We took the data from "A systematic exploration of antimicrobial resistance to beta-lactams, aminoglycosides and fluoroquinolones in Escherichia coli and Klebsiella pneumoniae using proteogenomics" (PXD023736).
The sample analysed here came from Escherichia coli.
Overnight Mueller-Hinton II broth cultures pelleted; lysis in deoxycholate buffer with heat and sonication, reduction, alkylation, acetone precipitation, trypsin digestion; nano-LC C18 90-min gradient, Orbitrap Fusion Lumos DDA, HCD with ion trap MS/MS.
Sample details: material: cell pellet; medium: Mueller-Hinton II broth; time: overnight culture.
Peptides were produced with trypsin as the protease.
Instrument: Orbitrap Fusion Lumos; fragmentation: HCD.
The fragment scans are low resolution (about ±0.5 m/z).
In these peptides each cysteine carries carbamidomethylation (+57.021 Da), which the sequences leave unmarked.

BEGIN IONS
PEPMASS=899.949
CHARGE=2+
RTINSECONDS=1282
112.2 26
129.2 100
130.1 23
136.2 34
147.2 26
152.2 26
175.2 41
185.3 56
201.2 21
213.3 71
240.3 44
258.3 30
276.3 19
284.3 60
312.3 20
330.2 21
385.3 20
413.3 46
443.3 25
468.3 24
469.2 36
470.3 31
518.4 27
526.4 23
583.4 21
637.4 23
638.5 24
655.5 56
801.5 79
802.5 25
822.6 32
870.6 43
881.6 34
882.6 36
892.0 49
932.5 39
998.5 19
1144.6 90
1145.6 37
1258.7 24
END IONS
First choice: LVAEKNPDMPADELEK
How sure: very strong, 99%
PTMs: none | Molecular formula: C77H127N19O28S | Calculated monoisotopic mass: 1797.8819 Da | Explained intensity: 59% | Species: Escherichia coli
Fragment annotation:
129.2 → y1-H2O+
147.2 → y1+
185.3 → a2+
213.3 → b2+
258.3 → y2-H2O+
276.3 → y2+
284.3 → b3+
385.3 → a4+
413.3 → b4+
518.4 → y4+
637.4 → b6-H2O+
638.5 → b6-NH3+
655.5 → b6+
801.5 → y7+
802.5 → y7+ iso1
932.5 → y8+
998.5 → b9+
1144.6 → y10+
1145.6 → y10+ iso1
1258.7 → y11+